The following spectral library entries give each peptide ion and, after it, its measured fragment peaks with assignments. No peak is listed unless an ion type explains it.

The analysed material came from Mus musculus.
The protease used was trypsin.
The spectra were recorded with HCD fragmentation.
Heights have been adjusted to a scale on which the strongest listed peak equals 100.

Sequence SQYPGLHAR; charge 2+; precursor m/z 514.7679
84.0452 3 immonium Q-17
86.0970 20 immonium L/I
101.0716 3 immonium Q
110.0716 15 immonium H
112.0875 3 immonium R-17
129.1128 3 immonium R
136.0761 17 immonium Y
155.0819 3 internal-PG
175.1191 28 y1
188.1035 4 a2
199.0716 9 b2-17
216.0981 100 b2
246.1567 4 y2
251.1510 4 internal-LH
277.1628 3 y5^2
325.6902 22 y6^2
379.1622 7 b3
383.2154 4 y3
407.2233 8 y7^2
553.3214 10 y5
633.3460 3 y6-17
650.3738 73 y6
813.4359 20 y7
Match probability: 99%

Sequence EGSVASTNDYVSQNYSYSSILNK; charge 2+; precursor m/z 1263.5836
244.1298 9 y2-17
256.0928 11 b3-18
261.1558 30 y2
274.1024 10 b3
315.1652 5 internal-VSQ
345.1786 8 internal-SVAS
355.1609 26 b4-18
374.2396 36 y3
416.2127 6 a5
418.1550 9 internal-STND
426.1997 26 b5-18
444.2102 9 b5
487.3243 12 y4
513.2292 11 b6-18
574.3558 21 y5
661.3886 34 y6
824.4556 21 y7
843.3508 6 b9-18
844.3357 5 b9-17
861.3544 9 b9
911.4848 36 y8
1006.4076 11 b10-18
1024.4150 7 b10
1074.5459 21 y9
1105.4750 9 b11-18
1123.4894 6 b11
1188.5914 31 y10
1299.6281 10 y11-17
1316.6470 16 y11
1386.6582 12 y12-17
1403.6812 100 y12
1502.7474 32 y13
1665.8057 22 y14
1780.8561 14 y15
1894.8901 19 y16
1995.9402 15 y17
2082.9597 22 y18
2153.9893 9 y19
Match probability: 99%